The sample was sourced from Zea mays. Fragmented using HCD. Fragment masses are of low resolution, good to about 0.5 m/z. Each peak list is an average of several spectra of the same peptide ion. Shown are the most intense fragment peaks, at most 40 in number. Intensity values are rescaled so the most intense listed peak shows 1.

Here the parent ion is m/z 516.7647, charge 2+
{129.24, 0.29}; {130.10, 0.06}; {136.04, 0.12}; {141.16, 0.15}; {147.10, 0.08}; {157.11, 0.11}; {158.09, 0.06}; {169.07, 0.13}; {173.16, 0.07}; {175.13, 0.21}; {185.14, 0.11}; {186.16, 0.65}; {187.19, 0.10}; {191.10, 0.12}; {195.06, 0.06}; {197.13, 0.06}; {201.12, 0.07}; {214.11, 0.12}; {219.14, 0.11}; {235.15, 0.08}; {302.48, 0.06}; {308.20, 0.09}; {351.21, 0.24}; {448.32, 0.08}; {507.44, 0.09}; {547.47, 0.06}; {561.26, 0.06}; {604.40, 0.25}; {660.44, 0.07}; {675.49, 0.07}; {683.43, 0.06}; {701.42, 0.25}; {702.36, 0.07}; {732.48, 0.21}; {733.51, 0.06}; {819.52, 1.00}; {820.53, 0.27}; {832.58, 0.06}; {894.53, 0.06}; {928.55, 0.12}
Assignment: NVSGNLSWR (0.99)
PTMs: none
Chemical formula: C44H69N15O14
Calculated mass: 1031.5148 Da
Bond coverage: 6 of 8
Annotated peaks: 157.11 -> y1-H2O | 175.13 -> y1 | 186.16 -> a2 | 197.13 -> b2-NH3 | 214.11 -> b2 | 448.32 -> y3 | 561.26 -> y4 | 675.49 -> y5 | 732.48 -> y6 | 733.51 -> y6 isotope | 819.52 -> y7 | 820.53 -> y7 isotope